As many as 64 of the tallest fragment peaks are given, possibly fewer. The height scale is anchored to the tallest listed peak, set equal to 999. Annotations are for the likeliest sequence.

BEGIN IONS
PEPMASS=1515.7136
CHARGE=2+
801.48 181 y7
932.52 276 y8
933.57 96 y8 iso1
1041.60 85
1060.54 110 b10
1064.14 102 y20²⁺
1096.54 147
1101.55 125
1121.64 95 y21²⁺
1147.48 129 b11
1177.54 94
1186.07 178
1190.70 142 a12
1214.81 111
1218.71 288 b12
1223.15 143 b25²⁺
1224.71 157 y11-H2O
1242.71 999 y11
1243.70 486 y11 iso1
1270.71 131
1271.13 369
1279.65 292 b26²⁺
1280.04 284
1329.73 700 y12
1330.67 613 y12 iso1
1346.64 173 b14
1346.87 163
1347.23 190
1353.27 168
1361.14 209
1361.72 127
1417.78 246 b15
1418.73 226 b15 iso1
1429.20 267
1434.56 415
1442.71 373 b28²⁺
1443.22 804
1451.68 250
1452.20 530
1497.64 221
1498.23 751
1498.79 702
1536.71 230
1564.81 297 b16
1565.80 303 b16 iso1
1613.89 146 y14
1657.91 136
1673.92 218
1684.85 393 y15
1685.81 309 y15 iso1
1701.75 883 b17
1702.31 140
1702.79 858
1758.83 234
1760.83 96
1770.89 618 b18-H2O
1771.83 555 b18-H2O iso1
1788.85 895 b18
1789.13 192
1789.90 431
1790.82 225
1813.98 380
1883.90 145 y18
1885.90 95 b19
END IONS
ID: SMNQSLGADRSAGAAFHSPNVMGTGIYYK
Confidence: near certain
Formula: C130H200N38O42S2 | Matched intensity: 53% | Observed mass: 3029.413 Da | Residues the ladder does not order: S1-A8, G13-A14, N20-V21, G23-G25

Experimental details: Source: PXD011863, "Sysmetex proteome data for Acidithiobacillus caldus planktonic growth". The sample originates from Acidithiobacillus caldus. Part of a biomining project studying planktonic and mineral-attached (biofilm) cells of acidophilic bacteria during chalcopyrite bioleaching, alone or in combinations and inoculation orders. This dataset holds proteomes of planktonic Acidithiobacillus caldus cells. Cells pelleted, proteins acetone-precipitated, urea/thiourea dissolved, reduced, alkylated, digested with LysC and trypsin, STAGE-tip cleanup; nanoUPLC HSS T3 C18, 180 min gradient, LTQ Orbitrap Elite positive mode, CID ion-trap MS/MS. Sample conditions: material: planktonic cells. Protease: trypsin. These spectra were measured on LTQ Orbitrap Elite. Fragment m/z values are accurate only to about 0.5.